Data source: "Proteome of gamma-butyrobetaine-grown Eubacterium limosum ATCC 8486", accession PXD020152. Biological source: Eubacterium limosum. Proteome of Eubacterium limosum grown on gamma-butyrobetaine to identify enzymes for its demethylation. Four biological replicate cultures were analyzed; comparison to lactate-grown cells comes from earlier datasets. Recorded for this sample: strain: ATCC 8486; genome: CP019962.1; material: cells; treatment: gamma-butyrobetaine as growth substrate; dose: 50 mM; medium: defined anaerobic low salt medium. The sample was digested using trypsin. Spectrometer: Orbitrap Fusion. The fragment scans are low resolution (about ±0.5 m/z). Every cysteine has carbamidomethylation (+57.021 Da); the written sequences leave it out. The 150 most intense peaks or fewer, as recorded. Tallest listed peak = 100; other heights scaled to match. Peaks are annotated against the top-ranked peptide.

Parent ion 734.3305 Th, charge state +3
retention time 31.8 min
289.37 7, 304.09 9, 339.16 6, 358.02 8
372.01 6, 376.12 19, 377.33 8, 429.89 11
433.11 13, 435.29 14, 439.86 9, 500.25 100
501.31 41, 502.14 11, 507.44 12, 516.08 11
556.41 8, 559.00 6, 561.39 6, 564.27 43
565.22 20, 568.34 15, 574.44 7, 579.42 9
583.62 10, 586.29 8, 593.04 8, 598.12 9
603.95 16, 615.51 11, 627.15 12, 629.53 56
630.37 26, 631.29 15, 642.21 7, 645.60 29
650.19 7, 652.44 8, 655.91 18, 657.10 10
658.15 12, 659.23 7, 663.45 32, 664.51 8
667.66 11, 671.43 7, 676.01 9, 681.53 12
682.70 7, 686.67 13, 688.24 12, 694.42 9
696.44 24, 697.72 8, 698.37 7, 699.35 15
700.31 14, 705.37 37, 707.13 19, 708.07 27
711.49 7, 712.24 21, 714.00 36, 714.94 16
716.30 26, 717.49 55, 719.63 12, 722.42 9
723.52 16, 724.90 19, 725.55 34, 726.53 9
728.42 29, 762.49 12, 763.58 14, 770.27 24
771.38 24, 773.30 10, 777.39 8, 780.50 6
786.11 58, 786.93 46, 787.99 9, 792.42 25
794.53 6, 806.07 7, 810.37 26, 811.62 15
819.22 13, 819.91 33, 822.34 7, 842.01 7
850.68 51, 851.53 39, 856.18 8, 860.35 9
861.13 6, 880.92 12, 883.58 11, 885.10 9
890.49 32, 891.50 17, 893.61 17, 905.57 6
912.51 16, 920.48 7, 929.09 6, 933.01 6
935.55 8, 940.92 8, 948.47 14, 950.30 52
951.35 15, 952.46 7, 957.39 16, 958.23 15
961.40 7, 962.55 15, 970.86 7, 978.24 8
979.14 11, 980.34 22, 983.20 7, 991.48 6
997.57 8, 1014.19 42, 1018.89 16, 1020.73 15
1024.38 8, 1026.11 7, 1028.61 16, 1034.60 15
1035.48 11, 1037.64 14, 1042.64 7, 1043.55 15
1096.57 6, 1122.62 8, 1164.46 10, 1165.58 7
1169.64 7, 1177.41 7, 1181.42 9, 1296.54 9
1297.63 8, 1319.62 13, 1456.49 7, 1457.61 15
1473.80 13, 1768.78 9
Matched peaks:
435.29 → y3+ +M(+15.99)IR
564.27 → y4+ +E
663.45 → y5+ +V
792.42 → y6+ +E
905.57 → y7+ +L
686.67 → y11++
794.53 → y13++ +TD
980.34 → y16++ +LEE
961.40 → b8+
1181.42 → b10+ +GY
1296.54 → b11+ +D
705.37 → b12++ +L
957.39 → b16++
1014.19 → b17++ +I
339.16 → b3-NH3+
698.37 → b6-NH3+
696.44 → b12-H2O++
728.42 → precursor-H2O+++
565.22 → y4+ isotope
664.51 → y5+ isotope
1297.63 → b11+ isotope
Potential peptides: {"QNLEETDMGYDLEVEM(+15.99)IR": 0.99}
Modified residues: oxidation on M16 | Calculated monoisotopic mass: 2199.9664 Da | Explained intensity: 16% | Observed mass: 2199.970 Da | Order not shown by the fragments: Q1-N2, L3-E5, T6-D7, G9-Y10